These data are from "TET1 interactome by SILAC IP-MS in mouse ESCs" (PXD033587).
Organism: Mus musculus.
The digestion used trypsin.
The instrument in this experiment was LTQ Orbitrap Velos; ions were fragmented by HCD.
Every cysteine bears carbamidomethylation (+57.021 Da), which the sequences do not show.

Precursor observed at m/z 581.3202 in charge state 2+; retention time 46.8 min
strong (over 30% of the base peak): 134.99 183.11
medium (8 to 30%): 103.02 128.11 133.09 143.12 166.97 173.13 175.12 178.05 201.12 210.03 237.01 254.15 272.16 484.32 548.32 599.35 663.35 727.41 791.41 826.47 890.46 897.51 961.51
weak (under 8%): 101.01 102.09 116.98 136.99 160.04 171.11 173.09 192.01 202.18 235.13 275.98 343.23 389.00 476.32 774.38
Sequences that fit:
- VTAVQDLLM(ox)R	high
Mods: oxidation on M9
Chemical formula: C49H88N14O16S
Monoisotopic mass: 1160.6223 Da
Precursor error: +3.0 ppm
Intensity explained: 46%
Protein: Midasin (Mdn1, A2ANY6)
Protein's organism: Mus musculus
Observed mass: 1160.626 Da
Explained peaks:
  173.13 a2+
  175.12 y1+
  183.11 b2-H2O+
  201.12 b2+
  254.15 b3-H2O+
  272.16 b3+
  484.32 y4-CH4SO+
  548.32 y4+
  599.35 y5-CH4SO+
  663.35 y5+
  727.41 y6-CH4SO+
  774.38 y6-NH3+
  791.41 y6+
  826.47 y7-CH4SO+
  890.46 y7+
  897.51 y8-CH4SO+
  961.51 y8+